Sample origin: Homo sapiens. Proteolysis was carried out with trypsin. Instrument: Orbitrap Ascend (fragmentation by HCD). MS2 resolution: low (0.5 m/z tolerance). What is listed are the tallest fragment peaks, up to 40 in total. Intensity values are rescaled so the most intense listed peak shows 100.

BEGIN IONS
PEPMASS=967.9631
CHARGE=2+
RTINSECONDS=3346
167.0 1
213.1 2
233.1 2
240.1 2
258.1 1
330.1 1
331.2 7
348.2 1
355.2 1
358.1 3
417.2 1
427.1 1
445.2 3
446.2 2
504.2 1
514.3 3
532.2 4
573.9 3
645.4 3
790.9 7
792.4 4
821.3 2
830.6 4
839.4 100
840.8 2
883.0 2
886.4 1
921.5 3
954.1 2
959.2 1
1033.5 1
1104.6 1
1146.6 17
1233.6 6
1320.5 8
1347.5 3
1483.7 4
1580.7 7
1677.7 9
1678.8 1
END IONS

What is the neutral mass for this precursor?
The neutral mass is 1933.912 Da, from (m/z − 1.00728) × 2.

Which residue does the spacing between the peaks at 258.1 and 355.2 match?
The spacing of 97.1 matches proline (P), whose residue mass is 97.1.

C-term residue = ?
R = arginine.

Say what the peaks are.
240.1 b2-H2O, 258.1 b2, 331.2 y3, 355.2 b3, 573.9 y10++, 645.4 y6, 790.9 y14++, 792.4 y7, 830.6 y15-H2O++, 839.4 y15++, 886.4 b8, 921.5 y8, 1146.6 y10, 1233.6 y11, 1320.5 y12, 1483.7 y13, 1580.7 y14, 1677.7 y15, 1678.8 y15 13C

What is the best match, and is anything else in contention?
- [Carbamidomethyl]-LSPPYSSPQEFAQDVGR (0.85)
- none of these (0.15)

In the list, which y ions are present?
y3, y6, y7, y8, y10, y11, y12, y13, y14 and y15.

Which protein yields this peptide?
Transcription intermediary factor 1-beta (TRIM28, Q13263), residues 751 to 767.

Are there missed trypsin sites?
The peptide contains none.

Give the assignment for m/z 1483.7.
Identity of m/z 1483.7: y13 - the last 13 residues (YSSPQEFAQDVGR), charge 1+.